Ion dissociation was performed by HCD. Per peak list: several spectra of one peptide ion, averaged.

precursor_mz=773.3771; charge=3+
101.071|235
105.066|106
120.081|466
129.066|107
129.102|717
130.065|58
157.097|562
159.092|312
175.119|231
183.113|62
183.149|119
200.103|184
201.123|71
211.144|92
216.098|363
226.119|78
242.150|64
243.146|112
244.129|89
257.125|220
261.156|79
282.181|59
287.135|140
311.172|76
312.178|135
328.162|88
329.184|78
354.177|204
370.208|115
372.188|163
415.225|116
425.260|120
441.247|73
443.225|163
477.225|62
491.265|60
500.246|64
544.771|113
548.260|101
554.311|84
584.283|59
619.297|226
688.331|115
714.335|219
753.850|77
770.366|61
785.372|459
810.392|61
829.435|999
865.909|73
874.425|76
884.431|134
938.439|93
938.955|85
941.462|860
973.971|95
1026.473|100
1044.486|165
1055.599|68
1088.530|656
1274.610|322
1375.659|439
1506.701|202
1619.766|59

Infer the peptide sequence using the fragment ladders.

At charge 3+, a precursor m/z of 773.3771 gives a neutral mass of 2317.109 Da.

From a start of water plus a proton (19.018), the y ions read from the C-terminal end:
y1 175.119: +156.101 = R
y2 312.178: +137.059 = H
y3 425.260: +113.082 = L/I
y5 714.335: +289.075 = a gap (could be C + W, in either order)
y6 785.372: +71.037 = A
y7 884.431: +99.059 = V
y8 941.462: +57.031 = G
y9 1088.530: +147.068 = F
y10 1274.610: +186.080 = W
y11 1375.659: +101.049 = T
y12 1506.701: +131.042 = M
y13 1619.766: +113.065 = L/I
From the last y ion to the whole peptide (MH+): 698.35 = a gap (residues unknown)

From a start of one proton (1.007), the b ions read from the N-terminal end:
b(n) 157.097: +156.090 = a gap (could be R, or G + V, in either order)
b(n) 244.129: +87.032 = S
b(n) 372.188: +128.059 = Q
b(n) 443.225: +71.037 = A
b(n) 500.246: +57.021 = G

Joining the ladders at b 500.246 and y 1619.766: 199.11 = a gap (could be A + Q, in either order)

Putting the steps together: <156.090>SQAG<199.11>LMTWFGVA<289.075>LHR. This is not a full sequence. I and L are not distinguished.

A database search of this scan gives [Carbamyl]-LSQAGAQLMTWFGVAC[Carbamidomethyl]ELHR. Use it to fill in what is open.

The gap of 156.090 is [Carbamyl]-L, calculated 156.090.
The gap of 199.11 is AQ, calculated 199.096.
The gap of 289.075 is C[Carbamidomethyl]E, calculated 289.073.
Whole peptide: calculated 2317.110 Da, measured 2317.109.

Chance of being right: 0.99
Annotation: y8 at 941.462, a1 at 129.102, y9 at 1088.530, b1 at 157.097, immonium F at 120.081, y6 at 785.372, y11 at 1375.659, SQ internal at 216.098, y10 at 1274.610, immonium W at 159.092, immonium Q at 101.071, y1 at 175.119, QAG internal at 257.125, y5 at 714.335, b3-18 at 354.177, y12 at 1506.701, QA internal at 200.103, b3 at 372.188, b4 at 443.225, SQA internal at 287.135, y2 at 312.178, y7 at 884.431, y3 at 425.260, a4 at 415.225, y11^2 at 688.331, GAQL internal at 370.208, y9^2 at 544.771, AG internal at 129.066, y17^2 at 973.971, b2 at 244.129, QAGA internal at 328.162, b2-18 at 226.119, y12^2 at 753.850, y14^2 at 874.425, y14-17^2 at 865.909, QL internal at 242.150, b5 at 500.246, y13^2 at 810.392, y13 at 1619.766